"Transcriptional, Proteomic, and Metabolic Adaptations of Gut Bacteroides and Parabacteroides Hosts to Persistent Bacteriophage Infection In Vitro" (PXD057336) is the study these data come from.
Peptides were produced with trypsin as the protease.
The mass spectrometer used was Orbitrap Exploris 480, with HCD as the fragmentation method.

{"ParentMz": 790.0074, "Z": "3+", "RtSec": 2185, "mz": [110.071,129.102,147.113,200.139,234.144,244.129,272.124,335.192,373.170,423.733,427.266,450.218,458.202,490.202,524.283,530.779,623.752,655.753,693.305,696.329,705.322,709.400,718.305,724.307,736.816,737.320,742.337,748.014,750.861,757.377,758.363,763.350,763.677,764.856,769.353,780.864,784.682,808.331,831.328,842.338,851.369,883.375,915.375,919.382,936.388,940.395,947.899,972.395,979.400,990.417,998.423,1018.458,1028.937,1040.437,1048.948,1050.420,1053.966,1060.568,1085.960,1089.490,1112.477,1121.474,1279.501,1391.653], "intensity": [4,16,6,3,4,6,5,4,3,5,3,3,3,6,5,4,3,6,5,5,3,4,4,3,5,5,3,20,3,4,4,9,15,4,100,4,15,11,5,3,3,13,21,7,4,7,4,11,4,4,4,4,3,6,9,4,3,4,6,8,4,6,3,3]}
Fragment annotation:
129.102 → y1-H2O
147.113 → y1
234.144 → y2
244.129 → a3
272.124 → b3
335.192 → y3
373.170 → b4
450.218 → y4
693.305 → y6
808.331 → y7
936.388 → y8
947.899 → y17^2+
998.423 → y18^2+
1018.458 → b10
1040.437 → y19-NH3^2+
1048.948 → y19^2+
1050.420 → y9
1279.501 → y11
Proposed sequence: N[Deamidated]GVTTSDKDVADNNQDNEDTSK 95%
Elemental formula: C91H146N28O46
Calculated mass: 2366.9946 Da
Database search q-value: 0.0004